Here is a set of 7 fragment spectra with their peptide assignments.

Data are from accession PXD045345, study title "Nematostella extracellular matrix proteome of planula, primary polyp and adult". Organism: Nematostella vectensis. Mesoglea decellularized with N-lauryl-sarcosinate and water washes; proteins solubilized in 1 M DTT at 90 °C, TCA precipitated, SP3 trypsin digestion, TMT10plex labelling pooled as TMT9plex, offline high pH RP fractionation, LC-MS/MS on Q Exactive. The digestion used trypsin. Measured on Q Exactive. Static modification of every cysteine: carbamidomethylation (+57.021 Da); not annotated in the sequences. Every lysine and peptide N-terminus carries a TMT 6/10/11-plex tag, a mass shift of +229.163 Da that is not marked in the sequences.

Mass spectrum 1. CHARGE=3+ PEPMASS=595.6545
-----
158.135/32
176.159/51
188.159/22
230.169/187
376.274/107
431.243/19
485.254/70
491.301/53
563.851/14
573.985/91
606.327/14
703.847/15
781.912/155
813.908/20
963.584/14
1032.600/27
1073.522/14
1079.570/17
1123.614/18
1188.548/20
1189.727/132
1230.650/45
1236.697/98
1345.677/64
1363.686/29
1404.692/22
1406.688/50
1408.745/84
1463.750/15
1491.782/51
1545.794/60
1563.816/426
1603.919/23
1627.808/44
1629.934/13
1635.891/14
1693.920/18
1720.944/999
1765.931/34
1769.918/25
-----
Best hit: M[Oxidation]GDLCKDDK [probable, 90%]
Error: -0.0 ppm
Matched intensity: 23%
Bond coverage: 7 of 8
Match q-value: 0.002
Fragment annotation: 376.274: y1; 491.301: y2; 606.327: y3; 963.584: y4; 1123.614: y5; 1236.697: y6; 1408.745: y8; 485.254: b3-CH4SO; 1230.650: b7-CH4SO; 1345.677: b8-CH4SO; 230.169: whole tag

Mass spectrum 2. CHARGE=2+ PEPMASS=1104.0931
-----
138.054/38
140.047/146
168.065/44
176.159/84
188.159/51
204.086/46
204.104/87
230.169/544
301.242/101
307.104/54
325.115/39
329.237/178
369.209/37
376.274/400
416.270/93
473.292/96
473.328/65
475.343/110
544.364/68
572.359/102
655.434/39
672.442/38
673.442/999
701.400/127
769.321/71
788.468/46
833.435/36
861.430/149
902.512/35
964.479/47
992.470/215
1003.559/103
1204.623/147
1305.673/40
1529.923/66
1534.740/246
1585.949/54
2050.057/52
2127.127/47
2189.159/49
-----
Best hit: VSGVECMIVTNDPTVK [confident, 99%]
Error: -1.2 ppm
Matched intensity: 79%
Bond coverage: 13 of 15
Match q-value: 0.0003
Fragment annotation: 376.274: y1; 475.343: y2; 673.442: y4; 788.468: y5; 902.512: y6; 1003.559: y7; 329.237: b1; 416.270: b2; 473.292: b3; 572.359: b4; 701.400: b5; 861.430: b6; 992.470: b7; 1204.623: b9; 1305.673: b10; 1534.740: b12; 655.434: y4-H2O; 301.242: a1; 544.364: a4; 833.435: a6; 964.479: a7; 230.169: whole tag

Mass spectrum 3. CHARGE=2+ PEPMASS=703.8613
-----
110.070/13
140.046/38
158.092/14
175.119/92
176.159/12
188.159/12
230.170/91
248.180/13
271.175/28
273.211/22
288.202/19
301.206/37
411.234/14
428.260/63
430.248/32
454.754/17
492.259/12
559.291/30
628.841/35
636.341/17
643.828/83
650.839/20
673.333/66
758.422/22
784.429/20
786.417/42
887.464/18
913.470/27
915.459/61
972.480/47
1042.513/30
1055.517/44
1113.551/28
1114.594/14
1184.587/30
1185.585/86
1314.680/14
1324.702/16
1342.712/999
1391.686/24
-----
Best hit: AEENIEGM[Oxidation]IR [confident, 99%]
Error: +0.4 ppm
Matched intensity: 35%
Bond coverage: 9 of 9
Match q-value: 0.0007
Fragment annotation: 175.119: y1; 288.202: y2; 492.259: y4; 301.206: b1; 430.248: b2; 559.291: b3; 673.333: b4; 786.417: b5; 915.459: b6; 972.480: b7; 158.092: y1-NH3; 271.175: y2-NH3; 428.260: y4-CH4SO; 784.429: y7-CH4SO; 913.470: y8-CH4SO; 1042.513: y9-CH4SO; 1055.517: b8-CH4SO; 273.211: a1; 758.422: a5; 887.464: a6; 230.170: whole tag

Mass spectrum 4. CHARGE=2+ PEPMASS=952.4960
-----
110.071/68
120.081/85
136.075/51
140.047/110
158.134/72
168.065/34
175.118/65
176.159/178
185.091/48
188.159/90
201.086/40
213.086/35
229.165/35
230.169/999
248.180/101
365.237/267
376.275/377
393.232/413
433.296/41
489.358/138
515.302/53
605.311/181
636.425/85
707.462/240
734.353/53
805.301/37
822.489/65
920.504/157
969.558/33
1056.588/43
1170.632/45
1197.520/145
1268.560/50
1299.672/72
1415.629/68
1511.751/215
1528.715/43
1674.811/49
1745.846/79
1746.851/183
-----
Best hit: YPDENSFDAFIK [confident, 99%]
Error: +0.3 ppm
Matched intensity: 73%
Bond coverage: 10 of 11
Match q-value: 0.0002
Fragment annotation: 376.275: y1; 489.358: y2; 636.425: y3; 707.462: y4; 822.489: y5; 969.558: y6; 1056.588: y7; 1170.632: y8; 1299.672: y9; 1511.751: y11; 393.232: b1; 605.311: b3; 734.353: b4; 1197.520: b8; 1268.560: b9; 1415.629: b10; 1528.715: b11; 365.237: a1; 185.091: internal PD-CO; 213.086: internal PD; 120.081: imm. F; 136.075: imm. Y; 230.169: whole tag

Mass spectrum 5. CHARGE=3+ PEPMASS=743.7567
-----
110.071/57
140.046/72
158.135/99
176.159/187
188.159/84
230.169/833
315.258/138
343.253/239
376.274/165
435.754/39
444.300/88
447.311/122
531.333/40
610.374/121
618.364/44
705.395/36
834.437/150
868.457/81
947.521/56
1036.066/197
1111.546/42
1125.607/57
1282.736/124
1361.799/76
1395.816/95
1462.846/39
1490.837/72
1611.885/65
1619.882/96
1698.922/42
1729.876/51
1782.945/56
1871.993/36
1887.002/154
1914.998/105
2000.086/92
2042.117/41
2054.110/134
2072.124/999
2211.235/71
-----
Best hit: LTSSSEIGKEEYAK [confident, 99%]
Error: -1.2 ppm
Matched intensity: 55%
Bond coverage: 12 of 13
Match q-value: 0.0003
Fragment annotation: 376.274: y1; 447.311: y2; 610.374: y3; 868.457: y5; 1282.736: y7; 1395.816: y8; 1611.885: y10; 1698.922: y11; 1887.002: y13; 343.253: b1; 444.300: b2; 531.333: b3; 618.364: b4; 705.395: b5; 834.437: b6; 947.521: b7; 1361.799: b9; 1490.837: b10; 1619.882: b11; 1782.945: b12; 315.258: a1; 1462.846: a10; 230.169: whole tag

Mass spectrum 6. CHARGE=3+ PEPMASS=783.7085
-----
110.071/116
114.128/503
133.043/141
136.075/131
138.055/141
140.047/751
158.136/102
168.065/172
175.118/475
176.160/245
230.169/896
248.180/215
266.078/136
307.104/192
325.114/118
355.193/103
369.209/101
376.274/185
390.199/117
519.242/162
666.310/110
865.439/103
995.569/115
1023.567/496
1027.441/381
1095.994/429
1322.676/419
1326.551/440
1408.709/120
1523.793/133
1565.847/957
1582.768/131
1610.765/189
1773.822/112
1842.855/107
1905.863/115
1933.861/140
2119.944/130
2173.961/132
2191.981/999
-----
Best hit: CEFKPSDCQYCLQR [confident, 99%]
Error: -3.4 ppm
Matched intensity: 42%
Bond coverage: 9 of 13
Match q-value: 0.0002
Fragment annotation: 175.118: y1; 1027.441: y7; 1326.551: y10; 390.199: b1; 519.242: b2; 666.310: b3; 1023.567: b4; 1322.676: b7; 1610.765: b9; 1773.822: b10; 1933.861: b11; 995.569: a4; 1582.768: a9; 1905.863: a11; 133.043: imm. C(cam); 136.075: imm. Y; 230.169: whole tag

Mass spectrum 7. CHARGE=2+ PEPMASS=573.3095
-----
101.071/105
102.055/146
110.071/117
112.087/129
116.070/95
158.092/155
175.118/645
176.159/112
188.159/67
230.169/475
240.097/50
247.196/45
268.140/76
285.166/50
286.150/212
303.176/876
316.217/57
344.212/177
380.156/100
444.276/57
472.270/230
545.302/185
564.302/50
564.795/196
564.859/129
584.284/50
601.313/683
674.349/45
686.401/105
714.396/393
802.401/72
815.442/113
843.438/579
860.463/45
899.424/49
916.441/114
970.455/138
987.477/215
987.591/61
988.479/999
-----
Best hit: NQELEQR [confident, 99%]
Error: +0.4 ppm
Matched intensity: 71%
Bond coverage: 6 of 6
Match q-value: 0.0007
Fragment annotation: 175.118: y1; 303.176: y2; 545.302: y4; 674.349: y5; 802.401: y6; 344.212: b1; 472.270: b2; 601.313: b3; 714.396: b4; 843.438: b5; 158.092: y1-NH3; 285.166: y2-H2O; 286.150: y2-NH3; 584.284: b3-NH3; 316.217: a1; 444.276: a2; 686.401: a4; 815.442: a5; 564.302: precursor-H2O(2+); 564.795: precursor-NH3(2+); 101.071: imm. Q; 102.055: imm. E; 112.087: imm. R-NH3; 230.169: whole tag